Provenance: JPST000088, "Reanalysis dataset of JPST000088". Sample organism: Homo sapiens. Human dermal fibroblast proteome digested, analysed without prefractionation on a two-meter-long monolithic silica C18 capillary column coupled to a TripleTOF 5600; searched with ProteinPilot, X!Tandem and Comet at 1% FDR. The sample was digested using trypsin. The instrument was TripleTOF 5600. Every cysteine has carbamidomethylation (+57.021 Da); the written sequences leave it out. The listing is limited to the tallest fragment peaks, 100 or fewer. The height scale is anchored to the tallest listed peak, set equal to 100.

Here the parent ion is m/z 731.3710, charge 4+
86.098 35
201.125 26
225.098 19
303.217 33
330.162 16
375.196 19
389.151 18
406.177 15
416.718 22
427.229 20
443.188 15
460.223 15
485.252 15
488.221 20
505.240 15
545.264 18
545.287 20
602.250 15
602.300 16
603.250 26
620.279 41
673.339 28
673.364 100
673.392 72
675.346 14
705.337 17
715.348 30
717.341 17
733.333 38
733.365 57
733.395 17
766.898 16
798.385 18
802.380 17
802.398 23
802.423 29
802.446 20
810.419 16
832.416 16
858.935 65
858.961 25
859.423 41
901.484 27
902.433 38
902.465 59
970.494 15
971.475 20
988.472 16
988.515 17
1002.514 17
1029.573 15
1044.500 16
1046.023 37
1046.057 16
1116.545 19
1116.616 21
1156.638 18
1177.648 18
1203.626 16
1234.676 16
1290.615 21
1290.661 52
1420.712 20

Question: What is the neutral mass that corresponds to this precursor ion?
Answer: Computed: 2921.455 Da. Method: (m/z − 1.00728) × 4.

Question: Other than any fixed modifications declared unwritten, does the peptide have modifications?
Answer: No reportable modification.

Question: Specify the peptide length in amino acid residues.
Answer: Peptide length = 27 residues.

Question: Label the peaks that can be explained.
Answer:
imm(L/I)	86.098
int SL	201.125
b2-H2O	225.098
y2	303.217
b3-NH3	389.151
b3	406.177
b4-NH3	488.221
b4	505.240
b5-H2O	602.250
y11²⁺	602.300
b5-NH3	603.250
b5	620.279
y6	673.364
b6-H2O	715.348
b6	733.365
y14²⁺	766.898
y7	802.398
b7	832.416
y16²⁺	858.935
y8	901.484
y17²⁺	902.433
b9-H2O	988.472
y19²⁺	1002.514
y20²⁺	1046.023
y10	1116.545
y11	1203.626
y12	1290.615

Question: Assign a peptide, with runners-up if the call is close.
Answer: QNYVDLVSSLSPSLESSSQVEPGTDRK (99%)